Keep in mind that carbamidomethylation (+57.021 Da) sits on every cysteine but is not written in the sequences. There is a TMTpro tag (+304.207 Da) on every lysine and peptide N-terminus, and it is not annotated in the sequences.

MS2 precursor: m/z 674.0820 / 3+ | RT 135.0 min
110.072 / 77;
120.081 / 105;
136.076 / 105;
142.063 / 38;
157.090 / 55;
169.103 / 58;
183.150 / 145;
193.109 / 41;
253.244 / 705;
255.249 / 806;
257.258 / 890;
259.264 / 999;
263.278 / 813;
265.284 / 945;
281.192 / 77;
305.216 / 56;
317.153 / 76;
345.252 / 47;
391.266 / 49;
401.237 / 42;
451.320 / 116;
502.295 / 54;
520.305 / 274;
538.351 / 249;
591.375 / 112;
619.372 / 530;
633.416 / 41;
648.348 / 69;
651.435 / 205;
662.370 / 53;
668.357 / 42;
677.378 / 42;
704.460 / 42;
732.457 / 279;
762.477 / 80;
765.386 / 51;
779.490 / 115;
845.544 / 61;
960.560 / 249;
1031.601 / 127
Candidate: SQVLLDAPIQLSK (99%)
Mods: only the fixed ones
Chemical formula: C79[13C]14H160N18[15N]4O26
Calculated mass: 2019.2225 Da
Precursor error: +0.8 ppm
Explained intensity: 28%
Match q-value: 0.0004
Precursor neutral mass: 2019.224 Da
Order not shown by the fragments: S1-Q2, P8-I9
Assignments:
110.072 / 77 = unknown;
120.081 / 105 = unknown;
136.076 / 105 = unknown;
142.063 / 38 = unknown;
157.090 / 55 = unknown;
169.103 / 58 = unknown;
183.150 / 145 = unknown;
193.109 / 41 = unknown;
253.244 / 705 = unknown;
255.249 / 806 = unknown;
257.258 / 890 = unknown;
259.264 / 999 = unknown;
263.278 / 813 = unknown;
265.284 / 945 = unknown;
281.192 / 77 = unknown;
305.216 / 56 = tag ion;
317.153 / 76 = unknown;
345.252 / 47 = unknown;
391.266 / 49 = unknown;
401.237 / 42 = unknown;
451.320 / 116 = y1;
502.295 / 54 = b2-H2O;
520.305 / 274 = b2;
538.351 / 249 = y2;
591.375 / 112 = a3;
619.372 / 530 = b3;
633.416 / 41 = unknown;
648.348 / 69 = unknown;
651.435 / 205 = y3;
662.370 / 53 = unknown;
668.357 / 42 = unknown;
677.378 / 42 = unknown;
704.460 / 42 = a4;
732.457 / 279 = b4;
762.477 / 80 = unknown;
765.386 / 51 = unknown;
779.490 / 115 = y4;
845.544 / 61 = b5;
960.560 / 249 = b6;
1031.601 / 127 = b7

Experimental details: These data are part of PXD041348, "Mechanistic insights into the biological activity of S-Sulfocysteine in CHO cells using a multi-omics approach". Source species: Cricetulus griseus. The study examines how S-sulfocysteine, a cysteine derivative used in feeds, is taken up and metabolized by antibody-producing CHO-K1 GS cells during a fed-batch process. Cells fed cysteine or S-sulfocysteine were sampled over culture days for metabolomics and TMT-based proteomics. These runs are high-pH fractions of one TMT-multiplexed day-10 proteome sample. The peptides come from proteins digested with trypsin. The peptides were measured on timsTOF Pro.